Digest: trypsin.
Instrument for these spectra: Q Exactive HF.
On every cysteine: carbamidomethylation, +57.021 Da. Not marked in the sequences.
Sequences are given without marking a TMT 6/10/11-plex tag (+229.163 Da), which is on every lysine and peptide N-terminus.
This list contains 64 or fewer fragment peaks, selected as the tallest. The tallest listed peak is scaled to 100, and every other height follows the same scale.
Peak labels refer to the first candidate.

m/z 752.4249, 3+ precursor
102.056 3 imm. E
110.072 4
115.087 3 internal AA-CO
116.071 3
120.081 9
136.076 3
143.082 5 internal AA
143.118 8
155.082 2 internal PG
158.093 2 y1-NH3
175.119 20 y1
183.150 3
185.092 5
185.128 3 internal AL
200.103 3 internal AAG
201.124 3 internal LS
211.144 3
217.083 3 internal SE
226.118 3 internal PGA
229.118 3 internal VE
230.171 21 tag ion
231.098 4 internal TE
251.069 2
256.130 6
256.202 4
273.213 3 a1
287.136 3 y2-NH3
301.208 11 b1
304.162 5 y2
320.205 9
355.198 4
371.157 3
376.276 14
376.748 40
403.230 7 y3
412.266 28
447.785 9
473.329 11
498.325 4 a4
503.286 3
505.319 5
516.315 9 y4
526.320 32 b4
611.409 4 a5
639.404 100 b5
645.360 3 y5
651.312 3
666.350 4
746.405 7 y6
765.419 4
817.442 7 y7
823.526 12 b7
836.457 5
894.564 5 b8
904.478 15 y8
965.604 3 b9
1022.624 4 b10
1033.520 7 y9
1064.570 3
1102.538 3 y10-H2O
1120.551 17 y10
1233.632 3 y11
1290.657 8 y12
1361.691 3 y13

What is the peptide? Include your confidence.
- APGALLAAAGLSESATEIVER (prob. 99%)

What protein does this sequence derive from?
Vacuolar protein sorting-associated protein 51 homolog (Vps51, Q3UVL4), residues 381 to 401.